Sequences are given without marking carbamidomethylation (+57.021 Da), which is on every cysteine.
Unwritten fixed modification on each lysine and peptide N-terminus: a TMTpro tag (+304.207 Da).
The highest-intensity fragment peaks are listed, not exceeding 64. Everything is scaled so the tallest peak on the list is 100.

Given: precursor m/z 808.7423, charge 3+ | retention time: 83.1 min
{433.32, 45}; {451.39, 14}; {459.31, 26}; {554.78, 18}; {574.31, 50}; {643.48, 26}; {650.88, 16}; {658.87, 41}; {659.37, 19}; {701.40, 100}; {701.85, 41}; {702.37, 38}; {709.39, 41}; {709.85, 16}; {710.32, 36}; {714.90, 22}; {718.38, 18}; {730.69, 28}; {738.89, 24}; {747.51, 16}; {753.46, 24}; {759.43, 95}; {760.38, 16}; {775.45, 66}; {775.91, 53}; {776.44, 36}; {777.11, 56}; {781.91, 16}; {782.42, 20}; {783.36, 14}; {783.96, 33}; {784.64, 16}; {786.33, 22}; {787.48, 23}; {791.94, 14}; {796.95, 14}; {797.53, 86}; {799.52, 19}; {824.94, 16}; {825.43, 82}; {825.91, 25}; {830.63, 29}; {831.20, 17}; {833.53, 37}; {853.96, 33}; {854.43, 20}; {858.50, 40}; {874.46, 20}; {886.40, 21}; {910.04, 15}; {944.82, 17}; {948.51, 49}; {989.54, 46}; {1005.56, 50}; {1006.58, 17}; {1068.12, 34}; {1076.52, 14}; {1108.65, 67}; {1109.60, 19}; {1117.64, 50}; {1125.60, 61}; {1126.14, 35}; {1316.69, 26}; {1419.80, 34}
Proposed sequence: QPLSSMCPTIM(+15.99)VGQDGQVR
Conf.: 99%
Chemical formula: C94[13C]7H171N27[15N]2O33S3
Monoisotopic mass: 2423.1932 Da
Explained intensity: 43%
Stretches of unproven order: P2-L3, S4-M6, P8-I10, G16-V18
Fragment ions: b1 (433.32), y4 (459.31), y5 (574.31), b3 (643.48), y12++ (658.87), b10-H2O++ (701.40), y6 (702.37), y13++ (738.89), y7 (759.43), y7 isotope (760.38), b11++ (783.96), b5-H2O (799.52), b12++ (833.53), y8 (858.50), b6 (948.51), y9 (1005.56), y9 isotope (1006.58), b7 (1108.65), b7 isotope (1109.60), b18++ (1125.60), y12 (1316.69), b10 (1419.80)

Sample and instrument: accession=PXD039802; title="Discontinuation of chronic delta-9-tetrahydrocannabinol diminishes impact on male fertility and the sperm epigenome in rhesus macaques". The biological material was derived from Macaca mulatta. Conditions of this sample: run type: fraction series; material: seminal fluid; mixed conditions: pre-THC, moderate THC, heavy THC and post-discontinuation samples plus pooled reference. Protein cleavage by trypsin. The mass spectrometer used for acquisition was Orbitrap Fusion. The fragment scans are low resolution (about ±0.5 m/z).